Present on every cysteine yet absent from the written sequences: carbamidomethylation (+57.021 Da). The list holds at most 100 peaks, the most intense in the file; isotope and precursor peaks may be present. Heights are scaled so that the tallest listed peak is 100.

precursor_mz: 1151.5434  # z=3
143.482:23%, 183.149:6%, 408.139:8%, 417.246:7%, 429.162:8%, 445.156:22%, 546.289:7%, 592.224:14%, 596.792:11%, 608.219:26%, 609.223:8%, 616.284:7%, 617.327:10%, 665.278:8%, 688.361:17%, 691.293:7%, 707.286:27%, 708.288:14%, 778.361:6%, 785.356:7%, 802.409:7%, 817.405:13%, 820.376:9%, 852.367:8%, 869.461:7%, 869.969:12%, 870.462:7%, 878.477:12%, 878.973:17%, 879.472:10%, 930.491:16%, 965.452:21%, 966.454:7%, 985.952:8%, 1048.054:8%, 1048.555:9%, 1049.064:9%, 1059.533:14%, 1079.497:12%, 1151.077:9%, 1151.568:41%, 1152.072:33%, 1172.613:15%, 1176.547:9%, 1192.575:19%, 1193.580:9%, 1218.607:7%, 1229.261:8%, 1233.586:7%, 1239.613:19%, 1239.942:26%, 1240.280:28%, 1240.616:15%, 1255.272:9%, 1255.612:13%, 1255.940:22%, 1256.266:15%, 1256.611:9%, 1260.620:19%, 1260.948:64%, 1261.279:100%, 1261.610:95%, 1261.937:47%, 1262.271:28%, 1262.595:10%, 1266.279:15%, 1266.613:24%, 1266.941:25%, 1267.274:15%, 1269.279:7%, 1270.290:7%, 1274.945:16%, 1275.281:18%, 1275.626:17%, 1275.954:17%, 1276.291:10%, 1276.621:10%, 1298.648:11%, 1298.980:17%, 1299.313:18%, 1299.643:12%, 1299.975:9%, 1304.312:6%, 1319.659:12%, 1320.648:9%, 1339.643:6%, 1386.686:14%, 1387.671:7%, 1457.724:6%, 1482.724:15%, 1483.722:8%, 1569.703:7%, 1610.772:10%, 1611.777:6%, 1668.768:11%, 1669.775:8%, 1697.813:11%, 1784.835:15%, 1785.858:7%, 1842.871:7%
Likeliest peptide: RQYM[+15.9949]EQLNIFDDVSSGAYM[+15.9949]LELEAAENGVK
Est. probability: 99%
Lower-ranked matches: nothing close
Mods: oxidation on M4 and oxidation on M19 | Chemical formula: C148H230N38O53S2 | Calculated mass: 3451.5912 Da | Precursor error: +5.0 ppm | Backbone bonds with an ion: 19 of 29 | Protein match: Chromosome condensation protein dpy-27 (dpy-27, P48996) | Protein positions: 34-63 | Residues whose order the peaks leave open: R1-Q6, G16-A17, N27-K30
Identified fragments: y4 = 417.25, y5 +E = 546.29, y6 +A = 617.33, y7 +A = 688.36, y8 +E = 817.41, y9 +L = 930.49, y10 +E = 1059.53, y11 +L = 1172.61, y12 +M[+15.9949] = 1319.66, y13 +Y = 1482.72, y15 +GA = 1610.77, y16 +S = 1697.81, y17 +S = 1784.84, b6 = 852.37, b7 +L = 965.45, b8 +N = 1079.50, b9 +I = 1192.58, b9²⁺ = 596.79, b10 +F = 1339.64, b12 +DD = 1569.70, b12²⁺ = 785.36, b13 +V = 1668.77, b17²⁺ = 985.95, b5-NH3 = 707.29, b5-NH3 isotope = 708.29, b7 isotope = 966.45, b9 isotope = 1193.58, y13 isotope = 1483.72, y15 isotope = 1611.78, b13 isotope = 1669.78

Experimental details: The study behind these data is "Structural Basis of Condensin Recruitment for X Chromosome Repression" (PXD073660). Sample from Caenorhabditis elegans. Experimental condition: treatment: BS3 cross-linking; dose: 0.5 mM BS3; extract: in-gel trypsin digest of cross-linked bands. The peptides result from digestion with trypsin. These spectra were measured on Orbitrap Ascend.